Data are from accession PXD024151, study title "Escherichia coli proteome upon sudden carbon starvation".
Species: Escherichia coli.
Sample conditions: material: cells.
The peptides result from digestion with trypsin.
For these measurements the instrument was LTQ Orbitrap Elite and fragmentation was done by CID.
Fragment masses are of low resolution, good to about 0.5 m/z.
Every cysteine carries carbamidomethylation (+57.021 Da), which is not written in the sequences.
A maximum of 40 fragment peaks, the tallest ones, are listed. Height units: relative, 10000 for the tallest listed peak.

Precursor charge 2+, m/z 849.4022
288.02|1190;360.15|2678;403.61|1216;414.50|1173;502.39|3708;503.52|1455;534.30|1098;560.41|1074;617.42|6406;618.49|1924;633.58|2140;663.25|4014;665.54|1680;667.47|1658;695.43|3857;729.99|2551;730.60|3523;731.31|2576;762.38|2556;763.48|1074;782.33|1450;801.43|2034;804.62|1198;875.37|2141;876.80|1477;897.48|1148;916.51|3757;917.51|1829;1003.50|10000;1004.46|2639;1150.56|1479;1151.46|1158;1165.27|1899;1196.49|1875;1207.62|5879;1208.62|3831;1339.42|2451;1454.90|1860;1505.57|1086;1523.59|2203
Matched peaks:
- y(2), 288.02
- b(3), 360.15
- y(4), 502.39
- y(4) M+1, 503.52
- y(5), 617.42
- y(5) M+1, 618.49
- a(6), 667.47
- b(6), 695.43
- y(6), 730.60
- b(7), 782.33
- y(7), 801.43
- b(8), 897.48
- y(8), 916.51
- y(8) M+1, 917.51
- y(9), 1003.50
- y(9) M+1, 1004.46
- y(10), 1150.56
- y(10) M+1, 1151.46
- b(11), 1196.49
- y(11), 1207.62
- y(11) M+1, 1208.62
- b(14)-H2O, 1505.57
- b(14), 1523.59
Putative peptide: MLDMGFSDAIDDVIR
Match confidence: high
Modifications: none | Formula: C72H116N18O25S2 | Share of listed intensity explained: 67% | Protein: ATP-dependent RNA helicase DbpA (dbpA, P21693) | Protein positions: 158-172 | Protein's organism: Escherichia coli | Precursor neutral mass: 1696.790 Da